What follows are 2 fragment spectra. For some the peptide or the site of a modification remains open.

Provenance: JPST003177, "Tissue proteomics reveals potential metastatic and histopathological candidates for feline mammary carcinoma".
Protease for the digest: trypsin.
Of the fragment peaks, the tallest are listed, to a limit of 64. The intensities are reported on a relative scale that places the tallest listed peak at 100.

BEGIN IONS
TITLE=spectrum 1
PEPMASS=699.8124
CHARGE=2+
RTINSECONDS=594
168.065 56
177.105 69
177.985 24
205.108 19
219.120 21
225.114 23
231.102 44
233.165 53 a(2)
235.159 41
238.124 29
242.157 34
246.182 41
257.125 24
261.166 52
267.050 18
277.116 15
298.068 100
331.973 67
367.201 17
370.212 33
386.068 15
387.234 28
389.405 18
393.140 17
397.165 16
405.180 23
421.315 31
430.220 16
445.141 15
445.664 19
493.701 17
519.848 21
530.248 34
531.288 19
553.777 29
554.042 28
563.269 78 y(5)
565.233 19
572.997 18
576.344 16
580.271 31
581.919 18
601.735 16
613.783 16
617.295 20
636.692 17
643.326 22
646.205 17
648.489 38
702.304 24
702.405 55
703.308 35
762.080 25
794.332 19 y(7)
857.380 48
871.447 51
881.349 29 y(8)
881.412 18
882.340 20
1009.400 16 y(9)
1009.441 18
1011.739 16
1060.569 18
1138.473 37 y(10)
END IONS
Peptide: IFEQSC[Carbamidomethyl]APGSM[Oxidation]R (confidence 0.80); else IFEQSC[Carbamidomethyl]AP[Oxidation]GSMR (confidence 0.10)

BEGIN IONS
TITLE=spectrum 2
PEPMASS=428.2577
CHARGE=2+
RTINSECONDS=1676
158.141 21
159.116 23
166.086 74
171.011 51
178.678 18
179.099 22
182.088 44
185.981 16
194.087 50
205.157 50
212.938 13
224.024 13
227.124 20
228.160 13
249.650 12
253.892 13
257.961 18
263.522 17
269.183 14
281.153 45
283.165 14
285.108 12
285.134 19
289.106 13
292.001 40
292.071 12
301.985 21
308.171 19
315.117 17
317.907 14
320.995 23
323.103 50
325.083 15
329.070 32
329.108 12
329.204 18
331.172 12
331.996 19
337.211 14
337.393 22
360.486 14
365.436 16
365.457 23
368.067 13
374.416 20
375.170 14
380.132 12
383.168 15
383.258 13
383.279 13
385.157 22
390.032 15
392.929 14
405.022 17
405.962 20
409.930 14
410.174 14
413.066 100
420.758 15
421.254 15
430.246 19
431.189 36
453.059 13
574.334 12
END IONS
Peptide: none found